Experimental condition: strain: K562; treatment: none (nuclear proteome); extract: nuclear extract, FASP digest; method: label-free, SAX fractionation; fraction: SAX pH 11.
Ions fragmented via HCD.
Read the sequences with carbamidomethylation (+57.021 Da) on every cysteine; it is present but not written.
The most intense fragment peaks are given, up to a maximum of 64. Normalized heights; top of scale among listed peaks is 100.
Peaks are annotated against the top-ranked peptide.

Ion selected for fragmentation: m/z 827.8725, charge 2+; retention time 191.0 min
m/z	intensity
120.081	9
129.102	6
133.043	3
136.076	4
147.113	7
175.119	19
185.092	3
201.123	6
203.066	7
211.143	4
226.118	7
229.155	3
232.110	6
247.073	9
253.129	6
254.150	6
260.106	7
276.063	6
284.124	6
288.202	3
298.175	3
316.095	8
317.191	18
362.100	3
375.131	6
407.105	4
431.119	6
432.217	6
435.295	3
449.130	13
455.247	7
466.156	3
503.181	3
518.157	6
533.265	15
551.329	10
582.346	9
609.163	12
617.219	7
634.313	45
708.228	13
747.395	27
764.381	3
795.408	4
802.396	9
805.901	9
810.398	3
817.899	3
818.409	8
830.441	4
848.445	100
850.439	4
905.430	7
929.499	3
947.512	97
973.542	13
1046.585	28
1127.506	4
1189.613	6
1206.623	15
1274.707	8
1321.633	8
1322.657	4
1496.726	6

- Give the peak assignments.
  y(1): 175.12
y(3): 317.19
y(4): 432.22
y(5): 533.27
y(6): 634.31
y(7): 747.40
y(8): 848.45
y(9): 947.51
y(10): 1046.59
y(11): 1206.62
y(12): 1321.63
b(2): 203.07
b(4): 449.13
b(5): 609.16
b(6): 708.23
y(8)-H2O: 830.44
y(9)-H2O: 929.50
b(3)-H2O: 316.10
b(4)-H2O: 431.12
int(VT): 201.12
int(CV-CO): 232.11
int(DM): 247.07
int(CV): 260.11
int(DC): 276.06
int(DMD): 362.10
int(DCV): 375.13
int(MDC): 407.11
imm(C(cam)): 133.04

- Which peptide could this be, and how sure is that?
  SDMDCVVTLTTDAAR [almost certain]

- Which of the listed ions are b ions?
  b2, b4, b5 and b6.

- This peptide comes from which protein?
  Structural maintenance of chromosomes flexible hinge domain-containing protein 1 (SMCHD1, A6NHR9), residues 1747 to 1761.

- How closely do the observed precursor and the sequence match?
  Compared with the calculated m/z (827.8742), the error amounts to -2.0 ppm.